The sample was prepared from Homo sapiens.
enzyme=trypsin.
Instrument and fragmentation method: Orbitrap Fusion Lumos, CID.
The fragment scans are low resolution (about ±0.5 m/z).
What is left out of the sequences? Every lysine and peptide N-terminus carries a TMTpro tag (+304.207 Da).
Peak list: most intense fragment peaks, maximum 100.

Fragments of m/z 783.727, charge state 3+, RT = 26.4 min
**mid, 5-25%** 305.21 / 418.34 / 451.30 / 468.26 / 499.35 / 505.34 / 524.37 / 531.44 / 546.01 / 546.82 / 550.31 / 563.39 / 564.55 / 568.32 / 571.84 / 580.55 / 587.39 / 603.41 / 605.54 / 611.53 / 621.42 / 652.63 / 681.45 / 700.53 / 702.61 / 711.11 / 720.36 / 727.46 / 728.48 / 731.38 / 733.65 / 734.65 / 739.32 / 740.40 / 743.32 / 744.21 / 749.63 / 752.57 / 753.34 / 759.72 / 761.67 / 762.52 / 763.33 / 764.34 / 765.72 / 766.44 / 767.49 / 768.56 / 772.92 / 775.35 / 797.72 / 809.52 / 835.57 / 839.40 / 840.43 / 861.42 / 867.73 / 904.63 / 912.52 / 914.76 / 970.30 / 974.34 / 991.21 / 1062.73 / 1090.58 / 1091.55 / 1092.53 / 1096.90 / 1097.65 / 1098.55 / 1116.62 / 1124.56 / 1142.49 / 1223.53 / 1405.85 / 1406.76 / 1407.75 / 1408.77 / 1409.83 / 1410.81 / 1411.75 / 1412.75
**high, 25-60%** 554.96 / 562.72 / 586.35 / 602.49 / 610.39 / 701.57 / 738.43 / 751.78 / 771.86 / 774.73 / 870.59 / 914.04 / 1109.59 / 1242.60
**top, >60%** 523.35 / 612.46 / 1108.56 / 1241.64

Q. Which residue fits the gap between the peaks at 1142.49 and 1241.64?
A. The difference is 99.15, which corresponds to valine (V), residue mass 99.07.

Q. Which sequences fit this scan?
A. YWEEETVPTTAGASPGPPR
Assignment confidence: 99%

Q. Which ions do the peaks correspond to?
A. 1241.64 b7, 523.35 y5, 1108.56 y12, 554.96 y12(2+), 870.59 b13(2+), 738.43 y8, 1242.60 b7+i, 914.04 b14(2+), 610.39 y6, 1109.59 y12+i, 1124.56 b6-H2O, 546.01 y12-H2O(2+), 1090.58 y12-H2O, 991.21 b16(2+), 739.32 y8+i, 809.52 y9, 524.37 y5+i, 611.53 y6+i, 720.36 b9(2+) or y8-H2O, 681.45 y7, 1142.49 b6, 505.34 y5-H2O, 861.42 b13-H2O(2+), 468.26 b1, 912.52 b4, 1223.53 b7-H2O, 839.40 y17-H2O(2+)

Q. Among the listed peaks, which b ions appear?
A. b1, b4, b6, b7, b13, b14 and b16.

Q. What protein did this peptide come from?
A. WD repeat-containing protein 46 (WDR46, O15213), residues 28 to 46.